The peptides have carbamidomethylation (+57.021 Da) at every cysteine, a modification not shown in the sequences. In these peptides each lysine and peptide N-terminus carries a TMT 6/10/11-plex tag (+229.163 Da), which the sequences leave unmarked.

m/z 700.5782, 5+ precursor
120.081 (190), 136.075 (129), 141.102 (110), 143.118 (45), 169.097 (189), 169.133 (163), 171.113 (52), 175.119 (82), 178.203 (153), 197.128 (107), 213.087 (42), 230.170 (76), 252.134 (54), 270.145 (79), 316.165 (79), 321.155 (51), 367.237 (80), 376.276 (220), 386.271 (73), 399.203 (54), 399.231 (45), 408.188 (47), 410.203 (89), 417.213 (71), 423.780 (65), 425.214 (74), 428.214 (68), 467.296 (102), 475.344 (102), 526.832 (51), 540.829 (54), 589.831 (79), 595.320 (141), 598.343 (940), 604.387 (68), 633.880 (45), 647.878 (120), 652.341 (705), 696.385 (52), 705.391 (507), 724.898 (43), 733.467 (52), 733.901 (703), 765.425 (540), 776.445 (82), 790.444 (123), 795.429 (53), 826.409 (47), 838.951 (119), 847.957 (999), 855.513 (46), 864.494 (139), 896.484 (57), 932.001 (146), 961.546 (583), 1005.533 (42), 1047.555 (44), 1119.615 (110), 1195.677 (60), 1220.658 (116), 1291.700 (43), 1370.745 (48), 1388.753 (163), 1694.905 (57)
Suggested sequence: RPIHLSFDVDGLDPAFTPATGTPVLGGLSYR 99%
PTMs: only the fixed ones | Elemental formula: C157[13C]4H249N40[15N]O46 | Precursor mass error: +1.0 ppm | Protein match: Arginase-1 (Arg1, Q61176) | Measured neutral mass: 3497.855 Da | Residues the ladder does not order: P2-H4, G21-T22, G27-L28, S29-Y30
Assignments:
- 175.119: y1+
- 425.214: y3+
- 595.320: y5+
- 652.341: y6+
- 765.425: y7+
- 864.494: y8+
- 961.546: y9+
- 1119.615: y11+
- 1220.658: y12+
- 1291.700: y13+
- 1388.753: y14+
- 386.271: b1+
- 733.467: b4+
- 367.237: b4++
- 423.780: b5++
- 467.296: b6++
- 540.829: b7++
- 1195.677: b8+
- 598.343: b8++
- 399.231: b8+++
- 647.878: b9++
- 705.391: b10++
- 733.901: b11++
- 790.444: b12++
- 1694.905: b13+
- 847.957: b13++
- 896.484: b14++
- 932.001: b15++
- 1005.533: b16++
- 321.155: y2-NH3+
- 408.188: y3-NH3+
- 1370.745: y14-H2O+
- 589.831: b8-NH3++
- 696.385: b10-H2O++
- 724.898: b11-H2O++
- 838.951: b13-H2O++
- 1047.555: b17-NH3++
- 141.102: int. PA-CO
- 143.118: int. GL-CO
- 169.097: int. PA
- 169.133: int. PV-CO
- 171.113: int. GL
- 197.128: int. PV
- 213.087: int. DP
- 252.134: int. TPA-H2O
- 270.145: int. TPA
- 316.165: int. PAF
- 417.213: int. PAFT
- 428.214: int. PATGT
- 120.081: F immonium
- 136.075: Y immonium
- 230.170: tag ion

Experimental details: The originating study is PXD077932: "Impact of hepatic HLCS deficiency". The sample originates from Mus musculus. The sample: run type: fraction series; material: liver; genotype: Hlcs floxed; time: 24 h fasted; tmt mix: eGFP-injected control and iCre-injected Hlcs liver knockout; fraction: 10. Proteins were digested with trypsin. For these measurements the instrument was Orbitrap Fusion Lumos and fragmentation was done by HCD.